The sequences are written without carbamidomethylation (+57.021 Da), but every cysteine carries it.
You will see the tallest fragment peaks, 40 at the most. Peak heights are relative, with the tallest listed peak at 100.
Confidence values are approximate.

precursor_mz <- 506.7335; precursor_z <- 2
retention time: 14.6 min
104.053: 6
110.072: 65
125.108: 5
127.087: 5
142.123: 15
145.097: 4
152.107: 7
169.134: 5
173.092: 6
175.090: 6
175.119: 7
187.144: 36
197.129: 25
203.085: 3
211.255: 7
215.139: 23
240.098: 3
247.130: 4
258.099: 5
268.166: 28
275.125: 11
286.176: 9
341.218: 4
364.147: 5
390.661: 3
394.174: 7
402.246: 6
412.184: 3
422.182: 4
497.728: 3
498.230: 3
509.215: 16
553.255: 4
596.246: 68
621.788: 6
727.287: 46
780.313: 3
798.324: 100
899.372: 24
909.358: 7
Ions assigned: 104.053: imm M, 145.097: int TA-CO, 173.092: int TA, 175.090: int AM-CO, 175.119: y1, 187.144: a2, 197.129: b2-H2O, 203.085: int AM, 215.139: b2, 268.166: b3-H2O, 286.176: b3, 364.147: y6 2+, 390.661: y7-H2O 2+, 422.182: y3, 497.728: prec-H2O 2+, 498.230: prec-H2O 2+ isotope, 509.215: y4, 596.246: y5, 727.287: y6, 780.313: y7-H2O, 798.324: y7, 899.372: y8
Ranking:
#1 LTAMSSCSR, confident, 99%
Mods: only the fixed ones; Calculated monoisotopic mass: 1011.4478 Da; Error: +4.6 ppm; Cleavages seen: 7 of 8; Source protein: Chromobox protein homolog 2 (CBX2, Q14781); Species: Homo sapiens; Measured neutral mass: 1011.452 Da; Order not fixed by the main ion series: C7-S8

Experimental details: The sample originates from Homo sapiens. Experimental condition: strain: U2OS; material: cells; method: Q Exactive HF; fraction: F4. The peptides come from proteins digested with trypsin. Precursors were fragmented using HCD.